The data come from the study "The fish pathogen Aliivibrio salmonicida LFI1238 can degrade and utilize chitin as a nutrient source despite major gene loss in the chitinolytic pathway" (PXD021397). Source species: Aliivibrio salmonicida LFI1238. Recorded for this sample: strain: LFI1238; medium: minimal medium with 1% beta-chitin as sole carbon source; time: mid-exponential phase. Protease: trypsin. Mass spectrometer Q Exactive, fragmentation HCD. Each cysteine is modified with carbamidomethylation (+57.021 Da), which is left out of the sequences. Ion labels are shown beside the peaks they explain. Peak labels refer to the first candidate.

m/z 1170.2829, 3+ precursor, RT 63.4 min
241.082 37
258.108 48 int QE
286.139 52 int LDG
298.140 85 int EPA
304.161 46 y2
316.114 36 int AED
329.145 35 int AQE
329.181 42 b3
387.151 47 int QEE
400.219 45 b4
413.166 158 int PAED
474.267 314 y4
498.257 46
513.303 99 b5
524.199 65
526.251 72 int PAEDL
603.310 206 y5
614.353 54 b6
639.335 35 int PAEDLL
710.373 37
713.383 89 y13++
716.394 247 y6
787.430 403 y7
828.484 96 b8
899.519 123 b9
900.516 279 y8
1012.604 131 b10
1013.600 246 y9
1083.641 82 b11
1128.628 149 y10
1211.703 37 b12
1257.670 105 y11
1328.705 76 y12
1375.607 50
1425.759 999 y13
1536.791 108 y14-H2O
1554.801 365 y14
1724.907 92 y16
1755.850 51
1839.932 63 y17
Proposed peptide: AKEALTTLALAQEESLDGIEPAEDLLALEGLER [high, 99%]
PTMs: none
Theoretical neutral mass: 3507.8196 Da
Share of listed intensity explained: 95%
Backbone bonds with an ion: 23 of 32
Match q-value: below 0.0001
Measured neutral mass: 3507.827 Da
Residues the ladder does not order: A1-E3, T7-L8, E13-L16, G18-I19, G30-L31, E32-R33